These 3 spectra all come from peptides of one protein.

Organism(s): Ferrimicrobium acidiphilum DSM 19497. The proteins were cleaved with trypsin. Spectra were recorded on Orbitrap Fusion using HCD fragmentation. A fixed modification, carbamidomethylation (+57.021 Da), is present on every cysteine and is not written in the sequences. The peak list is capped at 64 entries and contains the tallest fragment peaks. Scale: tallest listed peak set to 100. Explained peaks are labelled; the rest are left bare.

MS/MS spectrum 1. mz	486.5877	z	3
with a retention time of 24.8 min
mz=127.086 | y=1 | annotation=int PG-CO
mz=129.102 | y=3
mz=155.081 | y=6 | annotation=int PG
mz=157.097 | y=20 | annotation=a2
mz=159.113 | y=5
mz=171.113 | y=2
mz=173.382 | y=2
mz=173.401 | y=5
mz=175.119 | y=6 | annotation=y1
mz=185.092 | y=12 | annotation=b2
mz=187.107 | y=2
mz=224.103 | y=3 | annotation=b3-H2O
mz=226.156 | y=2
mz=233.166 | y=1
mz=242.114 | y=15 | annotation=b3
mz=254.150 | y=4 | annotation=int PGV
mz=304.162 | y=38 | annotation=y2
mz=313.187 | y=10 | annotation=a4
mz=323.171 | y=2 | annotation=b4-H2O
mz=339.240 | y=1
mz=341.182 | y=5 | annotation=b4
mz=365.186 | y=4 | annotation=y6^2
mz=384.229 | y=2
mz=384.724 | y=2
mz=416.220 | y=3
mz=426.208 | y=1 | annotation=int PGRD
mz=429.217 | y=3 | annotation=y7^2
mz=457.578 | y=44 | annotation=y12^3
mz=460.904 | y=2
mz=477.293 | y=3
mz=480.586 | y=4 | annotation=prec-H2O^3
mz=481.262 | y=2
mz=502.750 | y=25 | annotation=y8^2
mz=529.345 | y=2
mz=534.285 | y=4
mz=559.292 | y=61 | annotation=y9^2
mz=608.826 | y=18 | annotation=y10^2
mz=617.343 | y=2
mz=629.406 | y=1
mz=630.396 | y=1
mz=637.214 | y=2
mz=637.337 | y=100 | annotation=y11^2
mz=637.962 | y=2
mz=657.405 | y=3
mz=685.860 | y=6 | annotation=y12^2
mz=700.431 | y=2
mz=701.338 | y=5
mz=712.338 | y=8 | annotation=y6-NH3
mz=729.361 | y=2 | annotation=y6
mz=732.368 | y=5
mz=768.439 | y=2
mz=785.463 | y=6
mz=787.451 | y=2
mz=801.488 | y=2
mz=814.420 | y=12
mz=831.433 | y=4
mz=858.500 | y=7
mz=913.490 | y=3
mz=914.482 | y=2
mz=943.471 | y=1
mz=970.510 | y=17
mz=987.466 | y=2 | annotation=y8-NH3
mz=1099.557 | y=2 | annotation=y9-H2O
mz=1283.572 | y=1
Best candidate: SPGVLFQPGRDQ[Deamidated]R
Posterior probability: 0.99

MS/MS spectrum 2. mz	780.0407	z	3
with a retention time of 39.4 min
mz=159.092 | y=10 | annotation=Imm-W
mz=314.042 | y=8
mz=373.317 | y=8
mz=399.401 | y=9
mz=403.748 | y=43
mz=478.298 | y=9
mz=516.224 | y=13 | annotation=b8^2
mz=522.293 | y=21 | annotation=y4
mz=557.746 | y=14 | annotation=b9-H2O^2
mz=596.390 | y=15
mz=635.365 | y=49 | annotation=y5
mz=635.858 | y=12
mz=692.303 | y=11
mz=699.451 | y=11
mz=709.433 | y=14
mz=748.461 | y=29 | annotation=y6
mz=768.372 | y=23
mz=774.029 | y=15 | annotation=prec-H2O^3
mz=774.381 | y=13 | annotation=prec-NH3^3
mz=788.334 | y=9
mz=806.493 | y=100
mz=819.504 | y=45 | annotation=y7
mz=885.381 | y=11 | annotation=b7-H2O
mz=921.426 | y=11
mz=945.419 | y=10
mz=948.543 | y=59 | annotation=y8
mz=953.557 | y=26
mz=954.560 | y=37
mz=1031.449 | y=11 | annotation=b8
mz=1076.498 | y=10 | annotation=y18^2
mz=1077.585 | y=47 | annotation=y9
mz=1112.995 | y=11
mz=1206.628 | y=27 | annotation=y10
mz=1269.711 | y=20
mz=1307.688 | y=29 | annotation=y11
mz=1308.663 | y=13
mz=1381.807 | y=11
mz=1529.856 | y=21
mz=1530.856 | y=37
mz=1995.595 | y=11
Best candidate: WEKEDQSQTEEEALLEVFK
Posterior probability: 0.99

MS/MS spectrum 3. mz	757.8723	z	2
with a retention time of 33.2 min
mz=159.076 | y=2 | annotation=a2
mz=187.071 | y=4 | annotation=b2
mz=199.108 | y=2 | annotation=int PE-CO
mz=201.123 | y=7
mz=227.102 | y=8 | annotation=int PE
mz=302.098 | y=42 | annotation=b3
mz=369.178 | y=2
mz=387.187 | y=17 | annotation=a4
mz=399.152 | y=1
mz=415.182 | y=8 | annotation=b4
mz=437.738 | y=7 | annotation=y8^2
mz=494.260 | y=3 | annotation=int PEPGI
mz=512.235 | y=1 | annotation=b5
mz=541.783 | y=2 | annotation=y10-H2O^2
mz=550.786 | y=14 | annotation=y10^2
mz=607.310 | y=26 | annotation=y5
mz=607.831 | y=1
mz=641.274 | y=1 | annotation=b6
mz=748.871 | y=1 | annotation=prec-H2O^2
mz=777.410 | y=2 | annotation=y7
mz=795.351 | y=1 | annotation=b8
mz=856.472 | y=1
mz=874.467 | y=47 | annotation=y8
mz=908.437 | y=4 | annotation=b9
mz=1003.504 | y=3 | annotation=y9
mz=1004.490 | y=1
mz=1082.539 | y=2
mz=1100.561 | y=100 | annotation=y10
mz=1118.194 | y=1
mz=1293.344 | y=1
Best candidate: GEN[Deamidated]IPEPGIPESFK
Posterior probability: 0.99

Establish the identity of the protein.
DNA-directed RNA polymerase subunit beta (rpoB, A0A0D8FWV3).

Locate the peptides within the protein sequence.
SPGVLFQPGRDQR (142-154), WEKEDQSQTEEEALLEVFK (224-242), GENIPEPGIPESFK (1108-1121).

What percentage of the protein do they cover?
That is 46 of 1183 residues, so 4%.